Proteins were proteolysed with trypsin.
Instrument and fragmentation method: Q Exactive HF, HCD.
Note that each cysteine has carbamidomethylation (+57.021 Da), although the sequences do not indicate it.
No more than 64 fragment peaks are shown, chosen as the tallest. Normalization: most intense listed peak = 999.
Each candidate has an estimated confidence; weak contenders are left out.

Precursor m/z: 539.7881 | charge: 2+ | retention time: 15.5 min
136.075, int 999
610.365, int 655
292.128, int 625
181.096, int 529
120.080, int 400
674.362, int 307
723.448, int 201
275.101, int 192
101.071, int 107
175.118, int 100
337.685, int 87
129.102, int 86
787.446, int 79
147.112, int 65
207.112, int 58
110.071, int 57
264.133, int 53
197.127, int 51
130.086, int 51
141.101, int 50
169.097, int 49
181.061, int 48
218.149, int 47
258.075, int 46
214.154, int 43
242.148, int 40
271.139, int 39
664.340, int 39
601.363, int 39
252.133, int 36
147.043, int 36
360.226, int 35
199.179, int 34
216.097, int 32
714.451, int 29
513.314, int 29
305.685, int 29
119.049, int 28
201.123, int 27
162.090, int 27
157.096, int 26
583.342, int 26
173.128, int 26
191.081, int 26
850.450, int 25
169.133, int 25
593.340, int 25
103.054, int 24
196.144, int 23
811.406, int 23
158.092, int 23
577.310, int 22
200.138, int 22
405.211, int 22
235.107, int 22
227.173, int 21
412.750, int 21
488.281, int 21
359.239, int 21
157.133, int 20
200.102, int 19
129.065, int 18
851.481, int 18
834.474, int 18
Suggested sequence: YQIPAM[Oxidation]LAR, 99%
Chemical formula: C48H79N13O13S | Calculated monoisotopic mass: 1077.5641 Da | Matched intensity: 62% | Bond coverage: 5 of 8 | Neutral mass: 1077.562 Da | Order not shown by the fragments: Y1-Q2, A5-M6, L7-A8
Explained peaks:
  175.118 y1
  359.239 y3
  577.310 y5
  674.362 y6
  337.685 y6^2
  787.446 y7
  292.128 b2
  405.211 b3
  158.092 y1-NH3
  513.314 y5-CH4SO
  610.365 y6-CH4SO
  305.685 y6-CH4SO^2
  723.448 y7-CH4SO
  275.101 b2-NH3
  264.133 a2
  141.101 int(PA-CO)
  169.097 int(PA)
  214.154 int(QI-CO)
  242.148 int(QI)
  101.071 Imm-Q
  136.075 Imm-Y